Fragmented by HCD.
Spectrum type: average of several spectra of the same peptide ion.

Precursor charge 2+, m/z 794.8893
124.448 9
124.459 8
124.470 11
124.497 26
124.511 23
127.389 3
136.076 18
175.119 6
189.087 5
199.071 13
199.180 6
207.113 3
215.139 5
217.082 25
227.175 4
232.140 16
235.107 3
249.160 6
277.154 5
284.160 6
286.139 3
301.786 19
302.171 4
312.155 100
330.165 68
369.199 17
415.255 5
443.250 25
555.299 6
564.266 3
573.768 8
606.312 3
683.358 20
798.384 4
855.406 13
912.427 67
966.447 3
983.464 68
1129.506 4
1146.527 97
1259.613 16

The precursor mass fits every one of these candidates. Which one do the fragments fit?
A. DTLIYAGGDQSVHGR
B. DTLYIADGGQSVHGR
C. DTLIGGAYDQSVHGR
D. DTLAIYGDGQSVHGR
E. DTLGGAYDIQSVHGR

A.

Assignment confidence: 99%
Identified fragments: imm(Y) = 136.076, y1 = 175.119, a2 = 189.087, b2-H2O = 199.071, internal-LI-CO = 199.180, internal-YA-CO = 207.113, internal-TL = 215.139, b2 = 217.082, internal-LI = 227.175, y2 = 232.140, internal-YA = 235.107, internal-IY-CO = 249.160, internal-IY = 277.154, a3 = 302.171, b3-H2O = 312.155, b3 = 330.165, y3 = 369.199, a4 = 415.255, b4 = 443.250, y5 = 555.299, y11++ = 573.768, b5 = 606.312, y6 = 683.358, y7 = 798.384, y8 = 855.406, y9 = 912.427, y10 = 983.464, y11-NH3 = 1129.506, y11 = 1146.527, y12 = 1259.613